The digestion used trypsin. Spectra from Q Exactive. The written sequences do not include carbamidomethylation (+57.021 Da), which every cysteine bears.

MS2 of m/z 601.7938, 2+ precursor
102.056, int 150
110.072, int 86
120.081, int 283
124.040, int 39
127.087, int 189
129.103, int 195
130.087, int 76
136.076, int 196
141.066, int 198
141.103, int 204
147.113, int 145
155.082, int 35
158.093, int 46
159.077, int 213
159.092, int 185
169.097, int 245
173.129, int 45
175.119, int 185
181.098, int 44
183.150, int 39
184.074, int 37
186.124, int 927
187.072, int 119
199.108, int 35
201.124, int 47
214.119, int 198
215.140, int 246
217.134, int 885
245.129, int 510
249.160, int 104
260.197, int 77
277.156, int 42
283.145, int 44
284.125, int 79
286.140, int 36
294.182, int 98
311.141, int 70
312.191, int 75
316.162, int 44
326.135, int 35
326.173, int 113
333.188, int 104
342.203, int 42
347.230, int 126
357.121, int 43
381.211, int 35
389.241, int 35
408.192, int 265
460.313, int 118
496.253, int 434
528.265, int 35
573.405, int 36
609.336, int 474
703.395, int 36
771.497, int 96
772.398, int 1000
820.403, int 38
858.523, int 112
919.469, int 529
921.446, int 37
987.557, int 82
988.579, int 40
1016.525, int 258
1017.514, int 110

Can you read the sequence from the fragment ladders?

The precursor appears at m/z 601.7938 with charge 2+; its neutral mass is 1201.573 Da.

Stepping through the y ions from the C-terminus, beginning from water plus a proton (19.018):
y1 175.119: +156.101 = R
y3 333.188: +158.069 = a mass that would fit A + S, or G + T
y4 496.253: +163.065 = Y
y5 609.336: +113.083 = L/I
y6 772.398: +163.062 = Y
y7 919.469: +147.071 = F
y8 1016.525: +97.056 = P
Interval from the last y ion to the full peptide (MH+): 186.06 = a mass that would fit A + D, or E + G

b ladder as read from the N-terminus, with a proton (1.007) as the base:
b? 187.072: +186.065 = a mass that would fit W, or A + D, or E + G
b? 284.125: +97.053 = P

What the steps support is [186.065]PFYLY[158.069]R; they leave the rest open. Each L may be isoleucine.

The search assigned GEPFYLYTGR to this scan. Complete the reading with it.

- GE: calculated 186.064, observed 186.065
- TG: calculated 158.069, observed 158.069
Its calculated mass is 1201.577 Da, and the precursor gives 1201.573.

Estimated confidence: near certain
Annotated peaks: 102.056 Imm-E, 120.081 Imm-F, 136.076 Imm-Y, 158.093 y_1-NH3, 159.077 a_2, 175.119 y_1, 187.072 b_2, 284.125 b_3, 316.162 y_3-NH3, 333.188 y_3, 408.192 int. PFY, 496.253 y_4, 609.336 y_5, 772.398 y_6, 919.469 y_7, 1016.525 y_8